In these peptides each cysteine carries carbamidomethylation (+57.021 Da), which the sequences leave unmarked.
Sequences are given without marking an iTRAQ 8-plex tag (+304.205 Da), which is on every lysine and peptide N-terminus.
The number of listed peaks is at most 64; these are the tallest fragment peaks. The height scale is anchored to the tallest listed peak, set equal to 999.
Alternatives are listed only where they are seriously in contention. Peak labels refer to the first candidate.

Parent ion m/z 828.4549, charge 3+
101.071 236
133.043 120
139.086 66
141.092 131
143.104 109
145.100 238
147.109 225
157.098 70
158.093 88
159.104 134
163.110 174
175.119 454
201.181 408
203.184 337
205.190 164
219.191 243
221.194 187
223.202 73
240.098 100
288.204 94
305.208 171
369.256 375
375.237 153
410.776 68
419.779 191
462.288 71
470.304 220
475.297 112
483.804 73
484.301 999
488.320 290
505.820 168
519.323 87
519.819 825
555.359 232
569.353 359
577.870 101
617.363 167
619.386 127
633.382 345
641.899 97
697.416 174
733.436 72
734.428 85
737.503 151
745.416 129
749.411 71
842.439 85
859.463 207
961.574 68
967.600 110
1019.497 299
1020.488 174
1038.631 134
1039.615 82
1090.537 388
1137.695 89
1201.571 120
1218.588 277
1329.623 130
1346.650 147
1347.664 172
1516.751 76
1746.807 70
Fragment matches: 101.071 -> Imm-Q | 133.043 -> Imm-C(cam) | 158.093 -> y1-NH3 | 175.119 -> y1 | 288.204 -> y2 | 369.256 -> b1^2 | 375.237 -> y3 | 410.776 -> b2-H2O^2 | 419.779 -> b2^2 | 470.304 -> y4-H2O | 475.297 -> b3-H2O^2 | 484.301 -> b3^2 | 488.320 -> y4 | 519.819 -> b4^2 | 569.353 -> b5^2 | 617.363 -> y5 | 633.382 -> b6^2 | 697.416 -> b7^2 | 737.503 -> b1 | 745.416 -> y6 | 842.439 -> y7-NH3 | 859.463 -> y7 | 967.600 -> b3 | 1019.497 -> y8 | 1038.631 -> b4 | 1090.537 -> y9 | 1137.695 -> b5 | 1201.571 -> y10-NH3 | 1218.588 -> y10 | 1329.623 -> y11-NH3 | 1346.650 -> y11 | 1347.664 -> y11 iso1 | 1516.751 -> y13
Proposed peptides:
1) KTEAVQQACNQELSLR, 99%
Chemical formula: C90[13C]14H179N31[15N]2O34S
Calculated monoisotopic mass: 2482.3423 Da
Error: +0.2 ppm
Intensity explained: 64%
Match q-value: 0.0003

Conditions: The sample was prepared from Capra hircus. The sample: strain: Anhui white goat; material: ovary; itraq mix: prepubertal and pubertal ovaries. Digested with trypsin. Instrument of acquisition: Q Exactive HF.